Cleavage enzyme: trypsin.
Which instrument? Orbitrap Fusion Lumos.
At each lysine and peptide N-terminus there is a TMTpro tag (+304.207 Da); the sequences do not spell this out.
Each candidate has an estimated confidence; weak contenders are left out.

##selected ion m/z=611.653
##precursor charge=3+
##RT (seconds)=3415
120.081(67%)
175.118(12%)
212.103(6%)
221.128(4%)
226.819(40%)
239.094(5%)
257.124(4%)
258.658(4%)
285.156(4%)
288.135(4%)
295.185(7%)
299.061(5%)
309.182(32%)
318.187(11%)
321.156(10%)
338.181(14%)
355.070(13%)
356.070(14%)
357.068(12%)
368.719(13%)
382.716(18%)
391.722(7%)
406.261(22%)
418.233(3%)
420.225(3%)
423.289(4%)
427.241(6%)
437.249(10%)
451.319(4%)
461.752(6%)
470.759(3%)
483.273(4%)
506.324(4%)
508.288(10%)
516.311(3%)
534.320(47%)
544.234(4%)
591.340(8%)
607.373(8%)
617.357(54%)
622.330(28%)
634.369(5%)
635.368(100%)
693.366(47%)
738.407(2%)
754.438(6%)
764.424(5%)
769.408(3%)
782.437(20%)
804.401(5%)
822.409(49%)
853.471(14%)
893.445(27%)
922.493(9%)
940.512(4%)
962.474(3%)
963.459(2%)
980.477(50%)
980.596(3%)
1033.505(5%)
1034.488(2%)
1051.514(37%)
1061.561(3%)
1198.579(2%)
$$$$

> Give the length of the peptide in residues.
Its length is 14 residues.

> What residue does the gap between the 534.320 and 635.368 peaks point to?
The gap is 101.048, which matches threonine (T), residue mass 101.048.

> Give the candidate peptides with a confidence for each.
TQTFASAEANAVYR (0.99)

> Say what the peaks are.
- immonium F, 120.081
- y1, 175.118
- internal ANA, 257.124
- internal NAV, 285.156
- y2-17, 321.156
- y2, 338.181
- b1, 406.261
- y3-17, 420.225
- y3, 437.249
- a2, 506.324
- y4, 508.288
- b2-18, 516.311
- b2, 534.320
- a3, 607.373
- b3-18, 617.357
- y5, 622.330
- b3, 635.368
- y6, 693.366
- a4, 754.438
- b4-18, 764.424
- b4, 782.437
- y7-18, 804.401
- y7, 822.409
- b5, 853.471
- y8, 893.445
- b6-18, 922.493
- b6, 940.512
- y9-18, 962.474
- y9-17, 963.459
- y9, 980.477
- y10-18, 1033.505
- y10-17, 1034.488
- y10, 1051.514
- y11, 1198.579

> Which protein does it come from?
Fibronectin type-III domain-containing protein (Bd1117, Q6MNW3), residues 377 to 390.